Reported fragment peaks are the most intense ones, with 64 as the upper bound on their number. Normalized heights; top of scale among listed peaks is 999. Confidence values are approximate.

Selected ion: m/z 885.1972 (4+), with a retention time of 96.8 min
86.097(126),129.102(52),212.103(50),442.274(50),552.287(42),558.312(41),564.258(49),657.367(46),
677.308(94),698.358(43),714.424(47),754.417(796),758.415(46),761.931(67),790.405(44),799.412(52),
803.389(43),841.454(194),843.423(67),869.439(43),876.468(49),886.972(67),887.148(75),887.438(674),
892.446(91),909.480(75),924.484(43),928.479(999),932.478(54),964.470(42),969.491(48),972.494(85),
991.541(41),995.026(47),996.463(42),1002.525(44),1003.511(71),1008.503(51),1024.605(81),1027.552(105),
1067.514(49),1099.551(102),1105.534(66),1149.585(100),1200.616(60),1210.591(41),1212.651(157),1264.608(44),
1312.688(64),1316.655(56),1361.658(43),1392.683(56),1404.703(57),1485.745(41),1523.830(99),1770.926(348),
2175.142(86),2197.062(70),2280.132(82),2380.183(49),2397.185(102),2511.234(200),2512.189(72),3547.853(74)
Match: AVDDYLIC[Carbamidomethyl]LDKVYAHASYVTVNVSSPNTPGLR - probable, 90%
PTMs: carbamidomethylation on C8; Molecular formula: C157H245N41O50S; Mass error: -0.4 ppm; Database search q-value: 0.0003; Protein match: Dihydroorotate dehydrogenase (quinone) (pyrD, Q3KFC7); Protein positions: 150-181; Species: Pseudomonas fluorescens
Assigned peaks:
86.097	imm L/I
212.103	PN internal
442.274	y(4)
657.367	y(6)
677.308	b(6)
754.417	y(7)
790.405	b(7)
841.454	y(8)
928.479	y(9)
1027.552	y(10)
1392.683	b(25) 2+
2197.062	b(19)
2280.132	b(20)-H2O
2380.183	b(21)-NH3
2397.185	b(21)
2511.234	b(22)

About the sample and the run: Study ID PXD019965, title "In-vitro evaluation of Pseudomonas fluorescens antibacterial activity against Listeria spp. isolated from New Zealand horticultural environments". The biological material was derived from Pseudomonas fluorescens. Cultures grown 24 h in BHI broth, pelleted; whole-cell lysates urea-denatured, cysteines alkylated with iodoacetamide, trypsin digested; nanoLC-MS/MS on TripleTOF 6600 with information-dependent acquisition, ProteinPilot search against UniProt P. fluorescens. Recorded for this sample: material: cells; medium: BHI broth; time: 24 h growth; extract: whole-cell lysate, tryptic digest. The peptides come from proteins digested with trypsin. The instrument in this experiment was TripleTOF 6600.